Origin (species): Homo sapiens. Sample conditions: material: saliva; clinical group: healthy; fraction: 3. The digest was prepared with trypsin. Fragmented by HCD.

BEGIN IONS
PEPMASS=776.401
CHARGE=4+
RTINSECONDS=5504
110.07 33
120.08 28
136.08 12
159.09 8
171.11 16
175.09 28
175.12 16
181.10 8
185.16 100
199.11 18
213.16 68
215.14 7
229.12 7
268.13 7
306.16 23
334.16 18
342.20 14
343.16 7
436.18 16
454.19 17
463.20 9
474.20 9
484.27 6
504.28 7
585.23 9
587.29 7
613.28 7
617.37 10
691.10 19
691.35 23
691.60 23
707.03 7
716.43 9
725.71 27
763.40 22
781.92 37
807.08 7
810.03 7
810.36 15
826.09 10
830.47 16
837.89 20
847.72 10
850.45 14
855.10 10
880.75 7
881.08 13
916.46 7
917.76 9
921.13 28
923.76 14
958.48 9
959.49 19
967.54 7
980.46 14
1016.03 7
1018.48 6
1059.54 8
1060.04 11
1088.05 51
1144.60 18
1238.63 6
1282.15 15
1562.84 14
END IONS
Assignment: VIQ(+0.98)PTSGMIGSLSMHPELANAHNVIVTER
Posterior probability: 95%
Next best: n/a
Modified residues: deamidation on Q3; Chemical formula: C133H220N38O43S2; Calculated mass: 3101.5638 Da; Intensity explained: 68%; Backbone bonds with an ion: 18 of 28; Protein: Desmoglein-1 (DSG1, Q02413)
Matched peaks: 110.07 imm H, 171.11 internal-IG, 175.12 y1, 181.10 internal-PT-H2O, 185.16 a2, 199.11 internal-PT, 213.16 b2, 342.20 b3, 343.16 internal-PTSG, 474.20 internal-PTSGM, 484.27 y8^2+, 504.28 y4, 587.29 internal-PTSGMI, 617.37 y5, 691.10 y26^4+, 691.35 y26^4+ 13C, 691.60 y26^4+ 13C2, 716.43 y6, 725.71 y20^3+, 763.40 y21^3+, 781.92 y14^2+, 807.08 y22^3+, 826.09 y23^3+, 830.47 y7, 850.45 y15^2+, 855.10 y24^3+, 921.13 y26^3+, 959.49 y17^2+, 967.54 y8, 1016.03 y18^2+, 1059.54 y19^2+, 1060.04 y19^2+ 13C, 1088.05 y20^2+, 1144.60 y21^2+, 1238.63 y23^2+, 1282.15 y24^2+, 1562.84 y14